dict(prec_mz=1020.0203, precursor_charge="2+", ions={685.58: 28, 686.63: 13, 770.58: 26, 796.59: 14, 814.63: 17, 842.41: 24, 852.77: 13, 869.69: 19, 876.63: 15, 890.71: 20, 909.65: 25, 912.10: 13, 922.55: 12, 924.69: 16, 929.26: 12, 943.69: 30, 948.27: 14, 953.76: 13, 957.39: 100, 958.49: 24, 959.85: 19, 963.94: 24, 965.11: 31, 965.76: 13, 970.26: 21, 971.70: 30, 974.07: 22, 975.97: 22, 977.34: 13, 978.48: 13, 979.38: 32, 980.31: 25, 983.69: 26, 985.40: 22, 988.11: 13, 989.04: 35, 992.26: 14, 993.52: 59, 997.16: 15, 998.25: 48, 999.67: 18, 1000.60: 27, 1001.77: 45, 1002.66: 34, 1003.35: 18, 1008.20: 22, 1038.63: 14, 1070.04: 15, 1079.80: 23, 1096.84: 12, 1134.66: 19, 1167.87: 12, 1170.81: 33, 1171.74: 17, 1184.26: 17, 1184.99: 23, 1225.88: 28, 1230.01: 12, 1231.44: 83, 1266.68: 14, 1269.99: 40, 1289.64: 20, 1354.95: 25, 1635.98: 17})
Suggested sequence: GVQEEQVVNLEEPAIQEK
Reliability: good, 90%
Modifications: none
Formula: C87H143N23O33
Matched intensity: 25%
Bond coverage: 7 of 17
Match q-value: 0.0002
Protein's organism: Selaginella moellendorffii
Observed mass: 2038.026 Da
Assigned peaks:
- 1269.99: y11
- 1170.81: y10
- 943.69: y8
- 1225.88: b11
- 685.58: y6
- 770.58: b7
- 983.69: b9
- 1354.95: b12
- 1079.80: b10-NH3
- 869.69: b8
- 1171.74: y10 isotope
- 814.63: y7
- 1635.98: b15
- 796.59: y7-H2O
- 965.76: b9-H2O
- 686.63: y6 isotope
- 1096.84: b10

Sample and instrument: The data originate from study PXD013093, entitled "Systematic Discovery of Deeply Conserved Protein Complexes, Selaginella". This one is from Selaginella moellendorffii. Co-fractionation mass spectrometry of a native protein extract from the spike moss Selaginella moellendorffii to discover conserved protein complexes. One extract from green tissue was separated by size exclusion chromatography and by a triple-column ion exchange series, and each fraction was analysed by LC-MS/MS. Sample conditions: run type: fraction series; material: green tissue; extract: native protein extract, size exclusion chromatography; fraction: SEC fraction 04. Digestion protease: trypsin. Acquisition was done on Orbitrap Fusion Lumos. Fragment m/z values are accurate only to about 0.5.